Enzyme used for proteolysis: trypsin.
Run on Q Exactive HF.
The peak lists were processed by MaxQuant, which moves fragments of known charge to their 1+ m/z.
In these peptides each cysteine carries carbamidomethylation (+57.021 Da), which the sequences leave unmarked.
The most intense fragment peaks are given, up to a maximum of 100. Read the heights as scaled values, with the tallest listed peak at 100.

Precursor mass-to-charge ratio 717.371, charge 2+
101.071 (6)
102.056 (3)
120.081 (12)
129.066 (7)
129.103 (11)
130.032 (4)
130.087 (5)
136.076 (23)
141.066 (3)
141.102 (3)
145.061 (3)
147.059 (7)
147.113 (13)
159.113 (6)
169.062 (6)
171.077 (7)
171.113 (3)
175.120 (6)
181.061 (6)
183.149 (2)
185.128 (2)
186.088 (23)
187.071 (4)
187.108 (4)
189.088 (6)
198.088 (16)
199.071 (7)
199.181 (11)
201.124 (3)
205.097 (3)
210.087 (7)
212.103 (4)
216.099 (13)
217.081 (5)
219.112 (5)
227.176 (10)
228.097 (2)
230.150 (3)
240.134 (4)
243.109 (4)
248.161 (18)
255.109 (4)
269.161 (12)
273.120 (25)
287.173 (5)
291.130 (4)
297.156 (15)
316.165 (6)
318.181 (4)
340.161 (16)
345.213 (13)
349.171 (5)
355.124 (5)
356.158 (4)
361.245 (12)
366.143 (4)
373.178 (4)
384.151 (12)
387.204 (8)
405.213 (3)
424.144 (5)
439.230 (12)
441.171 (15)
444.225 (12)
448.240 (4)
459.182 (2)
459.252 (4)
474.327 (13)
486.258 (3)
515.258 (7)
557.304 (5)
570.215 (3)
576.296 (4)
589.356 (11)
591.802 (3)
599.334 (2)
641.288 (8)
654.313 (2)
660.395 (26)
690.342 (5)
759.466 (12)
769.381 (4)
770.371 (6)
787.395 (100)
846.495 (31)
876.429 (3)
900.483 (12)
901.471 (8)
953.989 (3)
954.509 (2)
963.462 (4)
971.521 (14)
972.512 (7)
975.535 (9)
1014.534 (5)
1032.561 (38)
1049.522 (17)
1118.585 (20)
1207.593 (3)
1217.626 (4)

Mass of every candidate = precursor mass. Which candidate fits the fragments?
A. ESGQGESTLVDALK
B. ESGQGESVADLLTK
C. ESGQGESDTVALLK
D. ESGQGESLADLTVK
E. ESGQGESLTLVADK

B, sequence ESGQGESVADLLTK. The matched b and y ions number 8 for A, 13 for B, 8 for C, 8 for D and 8 for E.

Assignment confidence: highly likely, 90%
Fragment annotation:
immonium Q: 101.071
a1: 102.056
y1-H2O: 129.103
y1-NH3: 130.087
y1: 147.113
a2: 189.088
b2-H2O: 199.071
b2: 217.081
y2-H2O: 230.150
internal GQG: 243.109
y2: 248.161
internal SGQ-H2O: 255.109
internal SGQ: 273.120
y3: 361.245
b4-H2O: 384.151
b5-H2O: 441.171
b5: 459.182
y4: 474.327
b6-H2O: 570.215
y5: 589.356
y6: 660.395
y7: 759.466
y8: 846.495
y9: 975.535
y10-H2O: 1014.534
y10: 1032.561
y12: 1217.626